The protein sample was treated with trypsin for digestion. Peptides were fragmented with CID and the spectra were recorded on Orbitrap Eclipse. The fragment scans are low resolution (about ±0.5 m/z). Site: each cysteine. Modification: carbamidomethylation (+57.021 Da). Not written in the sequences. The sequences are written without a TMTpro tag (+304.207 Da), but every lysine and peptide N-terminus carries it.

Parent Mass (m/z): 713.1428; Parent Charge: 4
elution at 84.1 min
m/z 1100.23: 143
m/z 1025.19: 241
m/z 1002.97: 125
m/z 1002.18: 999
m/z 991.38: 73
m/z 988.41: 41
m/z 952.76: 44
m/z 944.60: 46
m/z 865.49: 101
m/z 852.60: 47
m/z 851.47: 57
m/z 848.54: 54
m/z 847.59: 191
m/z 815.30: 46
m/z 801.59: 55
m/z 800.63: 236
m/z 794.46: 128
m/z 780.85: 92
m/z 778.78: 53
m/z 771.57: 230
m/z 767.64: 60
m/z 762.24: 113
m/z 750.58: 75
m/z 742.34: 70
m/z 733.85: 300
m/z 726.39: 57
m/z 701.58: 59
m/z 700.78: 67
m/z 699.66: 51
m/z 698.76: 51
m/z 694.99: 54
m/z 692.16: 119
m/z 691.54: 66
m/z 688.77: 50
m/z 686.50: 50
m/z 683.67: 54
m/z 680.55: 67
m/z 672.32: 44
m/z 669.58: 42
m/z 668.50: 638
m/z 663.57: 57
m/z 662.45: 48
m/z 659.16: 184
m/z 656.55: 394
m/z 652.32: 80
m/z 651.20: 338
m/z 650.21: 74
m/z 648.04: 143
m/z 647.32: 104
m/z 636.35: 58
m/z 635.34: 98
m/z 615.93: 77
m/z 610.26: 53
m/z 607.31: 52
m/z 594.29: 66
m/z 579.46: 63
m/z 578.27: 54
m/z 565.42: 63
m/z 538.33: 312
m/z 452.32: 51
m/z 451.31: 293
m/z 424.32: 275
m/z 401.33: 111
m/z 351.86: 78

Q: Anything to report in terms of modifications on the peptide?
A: No reportable modification.

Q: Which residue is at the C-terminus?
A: It is lysine (K).

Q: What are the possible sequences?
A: FLHVPDTFEGHFDGVPVISK (confidence 0.99)

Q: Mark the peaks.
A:
1002.18,b15^2
668.50,b15^3
651.20,y3
538.33,y2
733.85,b17^3
451.31,y1
424.32,a1 or y5^2
1025.19,y16^2
800.63,b19^3
771.57,b18^3
847.59,y5
1100.23,b17^2
401.33,b4^2
635.34,b14^3
652.32,y3 13C
750.58,y4
565.42,b2
848.54,y5 13C

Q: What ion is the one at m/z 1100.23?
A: mz=1100.23; ion=b17^2; description=the first 17 residues (FLHVPDTFEGHFDGVPV), charge 2+

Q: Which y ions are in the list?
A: y1, y2, y3, y4, y5 and y16.